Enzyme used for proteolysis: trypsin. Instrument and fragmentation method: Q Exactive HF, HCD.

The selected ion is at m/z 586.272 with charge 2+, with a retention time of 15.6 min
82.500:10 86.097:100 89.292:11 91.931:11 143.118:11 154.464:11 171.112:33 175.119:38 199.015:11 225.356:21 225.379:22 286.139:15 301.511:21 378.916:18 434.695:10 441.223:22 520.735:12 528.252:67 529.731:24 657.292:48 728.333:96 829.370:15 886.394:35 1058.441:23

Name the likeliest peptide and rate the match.
LGDGTAESHER
ID confidence: high, 99%

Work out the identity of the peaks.
86.10 immonium L/I, 143.12 a(2), 171.11 b(2), 175.12 y(1), 286.14 b(3), 434.70 b(9)^2, 441.22 y(3), 528.25 y(4), 529.73 y(10)^2, 657.29 y(5), 728.33 y(6), 829.37 y(7), 886.39 y(8), 1058.44 y(10)

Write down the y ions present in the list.
y1, y3, y4, y5, y6, y7, y8 and y10.